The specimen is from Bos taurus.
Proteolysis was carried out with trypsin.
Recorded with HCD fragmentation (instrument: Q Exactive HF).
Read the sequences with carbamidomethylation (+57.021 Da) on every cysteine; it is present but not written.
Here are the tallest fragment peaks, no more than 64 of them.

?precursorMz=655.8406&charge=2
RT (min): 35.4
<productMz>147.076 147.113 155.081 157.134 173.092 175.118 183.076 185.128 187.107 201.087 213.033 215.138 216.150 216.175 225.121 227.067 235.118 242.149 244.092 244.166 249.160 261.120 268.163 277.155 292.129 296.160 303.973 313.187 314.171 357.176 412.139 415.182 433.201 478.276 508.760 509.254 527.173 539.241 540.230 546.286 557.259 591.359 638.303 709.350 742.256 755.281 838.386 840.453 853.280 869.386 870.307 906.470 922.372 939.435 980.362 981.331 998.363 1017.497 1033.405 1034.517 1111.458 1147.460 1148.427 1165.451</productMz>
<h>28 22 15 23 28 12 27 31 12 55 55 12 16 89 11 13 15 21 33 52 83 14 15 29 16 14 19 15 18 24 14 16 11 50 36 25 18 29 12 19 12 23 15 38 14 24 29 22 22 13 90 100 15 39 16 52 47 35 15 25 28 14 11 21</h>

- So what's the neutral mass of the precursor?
  It comes to 1309.667 Da, via (m/z − 1.00728) × 2.

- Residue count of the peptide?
  Peptide length = 11 residues.

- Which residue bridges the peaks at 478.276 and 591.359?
  Gap 113.083: leucine or isoleucine (L/I), residue mass 113.084.

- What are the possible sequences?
  IYQGEELPHPK (confidence 99%)

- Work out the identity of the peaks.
  y1 at 147.11, y2 at 244.17, a2 at 249.16, b2 at 277.16, y4 at 478.28, y9-H2O++ at 508.76, y9-NH3++ at 509.25, y5 at 591.36, y8 at 906.47, y9-NH3 at 1017.50, y9 at 1034.52

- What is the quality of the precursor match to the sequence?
  By calculation the m/z is 655.8406, which means an error of 0.0 ppm.

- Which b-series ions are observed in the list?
  b2.

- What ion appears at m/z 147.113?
  m/z 147.113 is labelled y1, which refers to the last residue (K), charge 1+.

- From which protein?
  Atlastin-1 (ATL1, Q58D72), residues 335 to 345 (shared; other genes: 1).